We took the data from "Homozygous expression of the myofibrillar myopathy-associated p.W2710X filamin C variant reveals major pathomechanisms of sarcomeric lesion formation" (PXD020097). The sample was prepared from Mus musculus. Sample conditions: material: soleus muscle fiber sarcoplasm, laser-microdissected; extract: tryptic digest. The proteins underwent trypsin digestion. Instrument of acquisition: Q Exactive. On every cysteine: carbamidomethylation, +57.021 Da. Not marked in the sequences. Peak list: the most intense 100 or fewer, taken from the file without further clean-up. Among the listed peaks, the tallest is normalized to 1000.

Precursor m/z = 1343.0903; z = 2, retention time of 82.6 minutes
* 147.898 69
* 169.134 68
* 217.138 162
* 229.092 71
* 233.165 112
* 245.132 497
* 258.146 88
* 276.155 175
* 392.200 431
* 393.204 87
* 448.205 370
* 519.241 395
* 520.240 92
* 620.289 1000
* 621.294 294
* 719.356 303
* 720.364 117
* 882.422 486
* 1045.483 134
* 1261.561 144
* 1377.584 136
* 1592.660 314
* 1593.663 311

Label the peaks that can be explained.
ion	m/z
y(2)	276.155
y(4)	448.205
y(5)	519.241
y(6)	620.289
y(7)	719.356
y(8)	882.422
y(9)	1045.483
y(11)	1261.561
y(14)	1592.660
b(2)	245.132
b(3)	392.200
y(2)-H2O	258.146
a(2)	217.138
int NN	229.092
b(3) 13C	393.204
y(5) 13C	520.240
y(6) 13C	621.294
y(7) 13C	720.364
y(14) 13C	1593.663

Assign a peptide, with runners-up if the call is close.
IMFINNCSLTDDSEYYVTAGDEK (99%)

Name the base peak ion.
The peak at m/z 620.289 comes from y(6), that is, the last 6 residues (TAGDEK), charge 1+.

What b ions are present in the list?
b2 and b3.

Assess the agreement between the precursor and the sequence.
Using the theoretical m/z of 1343.0884, one obtains an error of +1.4 ppm.

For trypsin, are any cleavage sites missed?
No site was missed.